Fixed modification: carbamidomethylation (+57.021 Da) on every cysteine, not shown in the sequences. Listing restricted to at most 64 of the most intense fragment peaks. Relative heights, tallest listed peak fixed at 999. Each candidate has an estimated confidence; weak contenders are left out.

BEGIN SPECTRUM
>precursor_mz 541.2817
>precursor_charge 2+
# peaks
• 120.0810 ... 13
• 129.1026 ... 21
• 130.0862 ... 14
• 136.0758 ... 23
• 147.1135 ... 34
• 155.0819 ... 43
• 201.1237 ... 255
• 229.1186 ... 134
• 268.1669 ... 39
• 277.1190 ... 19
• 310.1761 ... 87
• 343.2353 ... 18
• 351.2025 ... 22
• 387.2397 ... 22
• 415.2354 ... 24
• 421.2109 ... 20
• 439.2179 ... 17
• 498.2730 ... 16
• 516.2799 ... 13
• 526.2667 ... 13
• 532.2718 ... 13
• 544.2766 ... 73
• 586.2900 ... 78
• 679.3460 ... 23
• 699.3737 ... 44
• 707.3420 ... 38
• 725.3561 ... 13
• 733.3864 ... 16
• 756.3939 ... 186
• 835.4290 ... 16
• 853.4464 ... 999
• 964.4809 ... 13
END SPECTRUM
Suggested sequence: VEPGLFEYK
ID confidence: 99%
Mods: none
Precursor mass error: -0.3 ppm
Backbone bonds with an ion: 7 of 8
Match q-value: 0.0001
From protein: Ecdysteroid-phosphate phosphatase (LOC113498900, A0A7E5W3N1)
Residues: 554-562
Organism: Trichoplusia ni
Measured neutral mass: 1080.549 Da
Residues whose order the peaks leave open: V1-E2
Peaks accounted for: F immonium (120.08) | y1-H2O (129.10) | y1-NH3 (130.09) | Y immonium (136.08) | y1 (147.11) | int(PG) (155.08) | a2 (201.12) | b2 (229.12) | int(PGL) (268.17) | int(FE) (277.12) | y2 (310.18) | int(PGLF) (415.24) | y3-H2O (421.21) | y3 (439.22) | p-H2O^2 (532.27) | int(PGLFE) (544.28) | y4 (586.29) | y5 (699.37) | int(PGLFEY) (707.34) | y6 (756.39) | y7-H2O (835.43) | y7 (853.45) | y8-H2O (964.48)

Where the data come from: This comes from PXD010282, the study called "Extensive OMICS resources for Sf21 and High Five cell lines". Species listed for the study: Spodoptera frugiperda and Trichoplusia ni. Conditions of this sample: strain: High Five; material: cells; extract: tryptic peptides, high pH reversed-phase prefractionated; method: MaxQuant Andromeda peak list, HCD FTMS. Protein digestion was performed with trypsin. Processing: isotope clusters collapsed and converted to charge 1; other peaks left as measured.